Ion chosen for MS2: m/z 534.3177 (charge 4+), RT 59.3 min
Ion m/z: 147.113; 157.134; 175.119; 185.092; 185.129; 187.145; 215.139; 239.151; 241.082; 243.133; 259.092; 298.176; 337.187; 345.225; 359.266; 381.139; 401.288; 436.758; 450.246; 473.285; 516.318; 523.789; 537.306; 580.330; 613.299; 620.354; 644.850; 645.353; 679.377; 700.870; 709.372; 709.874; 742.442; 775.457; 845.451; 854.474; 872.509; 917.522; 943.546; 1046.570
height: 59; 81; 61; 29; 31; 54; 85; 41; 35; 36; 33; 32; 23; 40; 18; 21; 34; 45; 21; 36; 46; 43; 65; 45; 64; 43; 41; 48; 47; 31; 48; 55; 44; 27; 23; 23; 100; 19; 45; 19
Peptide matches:
#1 QKPSIPPTLTKAPSLTDLVK [fairly high, 90%]
Modifications: none
Bonds covered: 6 of 19
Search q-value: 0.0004
Measured neutral mass: 2133.242 Da
Stretches of unproven order: Q1-P6, P7-K11, S14-D17, L18-V19
Ion assignments: 872.51 -> y8; 537.31 -> b5-NH3; 147.11 -> y1; 436.76 -> y8²⁺; 943.55 -> y9; 742.44 -> y14²⁺; 239.15 -> b2-H2O; 298.18 -> internal PSI; 775.46 -> y7; 337.19 -> b3-NH3; 359.27 -> y3

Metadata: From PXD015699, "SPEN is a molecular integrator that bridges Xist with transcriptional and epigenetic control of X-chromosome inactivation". The sample was obtained from Mus musculus. Conditions of this sample: material: nuclear extract; extract: GFP-trap immunoprecipitate. enzyme=trypsin. Precursors were fragmented using HCD; instrument: Q Exactive HF-X.